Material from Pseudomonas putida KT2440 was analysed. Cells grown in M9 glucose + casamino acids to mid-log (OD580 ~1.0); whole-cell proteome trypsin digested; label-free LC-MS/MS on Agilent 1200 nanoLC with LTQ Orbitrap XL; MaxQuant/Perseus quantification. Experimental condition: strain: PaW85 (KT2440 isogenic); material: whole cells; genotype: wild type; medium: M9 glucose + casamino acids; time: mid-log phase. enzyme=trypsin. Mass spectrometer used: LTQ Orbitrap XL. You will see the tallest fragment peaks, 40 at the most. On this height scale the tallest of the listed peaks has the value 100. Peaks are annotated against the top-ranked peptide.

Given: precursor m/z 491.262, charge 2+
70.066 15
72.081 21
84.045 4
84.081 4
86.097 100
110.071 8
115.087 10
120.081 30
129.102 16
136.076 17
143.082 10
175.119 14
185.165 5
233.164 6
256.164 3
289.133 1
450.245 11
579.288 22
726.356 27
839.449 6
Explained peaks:
Imm-E-H2O 84.045
Imm-L/I 86.097
a2+ 115.087
Imm-F 120.081
b2+ 143.082
y1+ 175.119
b3+ 256.164
y4+ 450.245
y5+ 579.288
y6+ 726.356
y7+ 839.449
Proposed sequence: AALFEAFGR
Est. probability: 99%
Mods: none
Elemental formula: C46H68N12O12
Bond coverage: 5 of 8
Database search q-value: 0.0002
Residues the ladder does not order: A6-G8